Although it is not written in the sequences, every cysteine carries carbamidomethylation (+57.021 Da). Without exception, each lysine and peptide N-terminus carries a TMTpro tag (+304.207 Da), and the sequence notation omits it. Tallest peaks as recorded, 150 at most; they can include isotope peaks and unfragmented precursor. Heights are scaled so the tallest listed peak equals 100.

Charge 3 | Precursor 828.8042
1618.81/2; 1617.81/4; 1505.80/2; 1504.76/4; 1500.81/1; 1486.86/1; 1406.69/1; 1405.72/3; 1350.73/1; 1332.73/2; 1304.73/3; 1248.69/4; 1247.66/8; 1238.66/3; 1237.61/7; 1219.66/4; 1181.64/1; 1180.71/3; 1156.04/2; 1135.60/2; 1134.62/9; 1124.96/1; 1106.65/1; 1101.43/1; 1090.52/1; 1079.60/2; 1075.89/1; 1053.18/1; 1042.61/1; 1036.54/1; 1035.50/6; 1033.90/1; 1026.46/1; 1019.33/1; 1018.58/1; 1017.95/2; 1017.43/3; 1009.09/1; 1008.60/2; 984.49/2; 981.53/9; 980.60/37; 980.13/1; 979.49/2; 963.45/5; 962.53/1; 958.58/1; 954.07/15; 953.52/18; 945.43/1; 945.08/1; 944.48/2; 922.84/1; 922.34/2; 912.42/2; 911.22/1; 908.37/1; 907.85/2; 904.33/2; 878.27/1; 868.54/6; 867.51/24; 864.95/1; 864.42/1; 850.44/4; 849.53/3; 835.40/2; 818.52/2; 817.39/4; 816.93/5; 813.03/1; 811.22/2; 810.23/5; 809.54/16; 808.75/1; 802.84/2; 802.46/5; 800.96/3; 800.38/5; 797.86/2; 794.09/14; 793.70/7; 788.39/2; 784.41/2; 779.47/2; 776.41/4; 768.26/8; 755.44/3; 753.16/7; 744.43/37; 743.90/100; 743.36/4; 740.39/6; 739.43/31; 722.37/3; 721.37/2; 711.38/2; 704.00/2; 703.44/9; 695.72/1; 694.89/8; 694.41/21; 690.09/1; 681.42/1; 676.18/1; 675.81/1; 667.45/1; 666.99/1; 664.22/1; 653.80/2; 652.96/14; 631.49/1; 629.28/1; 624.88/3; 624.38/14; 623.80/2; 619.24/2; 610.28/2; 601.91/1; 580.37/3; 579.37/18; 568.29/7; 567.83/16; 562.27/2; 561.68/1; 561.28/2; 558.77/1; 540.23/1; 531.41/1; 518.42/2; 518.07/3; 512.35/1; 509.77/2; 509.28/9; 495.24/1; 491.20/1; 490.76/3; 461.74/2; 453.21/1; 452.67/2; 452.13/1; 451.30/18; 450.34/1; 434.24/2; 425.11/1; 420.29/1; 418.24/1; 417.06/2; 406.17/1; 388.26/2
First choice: N(+0.98)GSTGLSIVLGTVLQCQK (90%)
Modifications: deamidation on N1; Chemical formula: C95[13C]14H188N24[15N]4O34S; Bond coverage: 10 of 17; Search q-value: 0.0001; Organism: Streptomyces formicae; Observed mass: 2483.391 Da; Residues whose order the peaks leave open: N1-I8
Fragment assignments: 451.30 -> y1, 452.13 -> y1 isotope, 490.76 -> y5++, 567.83 -> b9++, 579.37 -> y2, 580.37 -> y2 isotope, 624.38 -> b10++, 652.96 -> b11++, 694.41 -> a5 or b12-H2O++, 703.44 -> b12++, 721.37 -> y3-H2O, 739.43 -> y3, 740.39 -> y3 isotope, 743.90 -> b13-H2O++, 809.54 -> b14++, 817.39 -> b6-H2O, 818.52 -> b6-H2O isotope, 849.53 -> y4-H2O, 850.44 -> y4-NH3, 867.51 -> y4, 868.54 -> y4 isotope, 953.52 -> b16++, 980.60 -> y5, 981.53 -> y5 isotope, 1008.60 -> b17-H2O++, 1035.50 -> b8, 1036.54 -> b8 isotope, 1079.60 -> y6, 1134.62 -> b9, 1135.60 -> b9 isotope, 1180.71 -> y7, 1181.64 -> y7 isotope, 1219.66 -> y8-H2O, 1237.61 -> y8, 1238.66 -> y8 isotope, 1247.66 -> b10, 1248.69 -> b10 isotope, 1304.73 -> b11, 1405.72 -> b12, 1406.69 -> b12 isotope, 1504.76 -> b13, 1505.80 -> b13 isotope

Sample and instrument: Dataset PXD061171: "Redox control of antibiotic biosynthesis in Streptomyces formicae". This sample is of Streptomyces formicae origin. The sample: material: whole-cell biomass; medium: SFM agar; time: 5 days growth. The peptides result from digestion with trypsin. How were the spectra acquired? On Orbitrap Eclipse, using CID. Low-resolution MS/MS; allow 0.5 m/z on fragment masses.